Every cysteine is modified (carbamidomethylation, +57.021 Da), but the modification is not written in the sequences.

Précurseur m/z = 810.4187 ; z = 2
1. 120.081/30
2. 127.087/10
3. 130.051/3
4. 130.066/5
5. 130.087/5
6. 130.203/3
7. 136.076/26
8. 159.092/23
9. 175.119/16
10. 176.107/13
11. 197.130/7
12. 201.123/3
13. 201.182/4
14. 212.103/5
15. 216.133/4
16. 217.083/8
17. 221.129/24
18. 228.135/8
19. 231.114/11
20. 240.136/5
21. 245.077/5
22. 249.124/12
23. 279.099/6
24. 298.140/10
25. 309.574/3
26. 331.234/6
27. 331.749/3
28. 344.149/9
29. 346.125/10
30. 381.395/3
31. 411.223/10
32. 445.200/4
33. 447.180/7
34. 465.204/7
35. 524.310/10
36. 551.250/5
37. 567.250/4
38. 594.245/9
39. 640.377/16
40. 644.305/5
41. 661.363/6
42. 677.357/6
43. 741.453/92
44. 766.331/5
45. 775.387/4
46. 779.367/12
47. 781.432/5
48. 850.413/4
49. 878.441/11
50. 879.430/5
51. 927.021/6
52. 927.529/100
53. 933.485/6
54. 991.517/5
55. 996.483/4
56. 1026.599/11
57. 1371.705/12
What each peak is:
- y3 +LAK, 331.234
- y7, 741.453
- y8 +W, 927.529
- y9 +V, 1026.599
- y12 +TDE, 1371.705
- b2 +FT, 249.124
- b4 +TD, 465.204
- b5 +E, 594.245
- y1-NH3, 130.087
- y2-NH3, 201.123
- y12-H2O²⁺, 677.357
- b2-H2O, 231.114
- a2, 221.129
- internal TD, 217.083
- internal DE, 245.077
- internal PAE, 298.140
- internal DEV, 344.149
- internal TDE, 346.125
- internal PAEL, 411.223
- internal PAELL, 524.310
- immonium F, 120.081
- immonium W, 159.092
Candidate: FTTDEVWPAELLAK (confidence 90%)
Mods: none | Monoisotopic mass: 1618.8243 Da | Error: -0.9 ppm | Bonds covered: 6 of 13 | From protein: Periplasmic nitrate reductase (napA, Q9I4G3) | Location: 567-580 | Protein's organism: Pseudomonas aeruginosa | Observed mass: 1618.823 Da | Residues whose order the peaks leave open: F1-T2, T3-D4, P8-L11, L12-K14

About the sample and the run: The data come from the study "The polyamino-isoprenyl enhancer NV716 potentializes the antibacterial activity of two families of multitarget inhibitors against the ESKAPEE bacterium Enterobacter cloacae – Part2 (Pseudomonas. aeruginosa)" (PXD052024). The sample under study is from Pseudomonas aeruginosa BWHPSA046. Proteins were cut into peptides with trypsin. The data come from Q Exactive Plus. Note that fragments of known charge are reported as if singly charged.